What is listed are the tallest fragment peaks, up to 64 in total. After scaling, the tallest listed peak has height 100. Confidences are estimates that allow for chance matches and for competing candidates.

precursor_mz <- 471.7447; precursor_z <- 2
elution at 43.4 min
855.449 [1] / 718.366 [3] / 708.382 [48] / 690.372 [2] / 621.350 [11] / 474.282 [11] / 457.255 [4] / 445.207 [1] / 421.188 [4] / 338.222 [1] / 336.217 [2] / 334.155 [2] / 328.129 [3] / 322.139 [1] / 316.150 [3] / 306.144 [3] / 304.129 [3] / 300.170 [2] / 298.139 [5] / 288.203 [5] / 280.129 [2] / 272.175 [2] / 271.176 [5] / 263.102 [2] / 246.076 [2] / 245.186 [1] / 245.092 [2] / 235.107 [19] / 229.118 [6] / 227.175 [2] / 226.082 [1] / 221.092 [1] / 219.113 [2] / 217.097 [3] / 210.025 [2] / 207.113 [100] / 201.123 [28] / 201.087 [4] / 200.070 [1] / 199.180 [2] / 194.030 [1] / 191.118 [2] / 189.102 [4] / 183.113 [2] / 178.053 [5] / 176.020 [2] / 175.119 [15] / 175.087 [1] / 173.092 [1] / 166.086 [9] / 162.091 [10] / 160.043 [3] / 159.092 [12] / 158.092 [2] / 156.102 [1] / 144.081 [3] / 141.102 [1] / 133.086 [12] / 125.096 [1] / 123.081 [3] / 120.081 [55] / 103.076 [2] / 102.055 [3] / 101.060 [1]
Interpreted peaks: 175.119 = y1, 288.203 = y2, 474.282 = y3, 621.350 = y4, 708.382 = y5, 855.449 = y6, 235.107 = b2, 322.139 = b3, 158.092 = y1-NH3, 271.176 = y2-NH3, 457.255 = y3-NH3, 690.372 = y5-H2O, 217.097 = b2-H2O, 304.129 = b3-H2O, 207.113 = a2, 272.175 = internal-WL-CO, 300.170 = internal-WL, 334.155 = internal-FW, 421.188 = internal-SFW, 120.081 = immonium F, 159.092 = immonium W
Match: SFSFWLR, probability 99%
Elemental formula: C47H63N11O10
Intensity explained: 67%
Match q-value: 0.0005
Measured neutral mass: 941.475 Da

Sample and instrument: The sample is from Macrostomum lignano. Proteins were digested with trypsin. Fragment spectra were generated by HCD and measured on Q Exactive.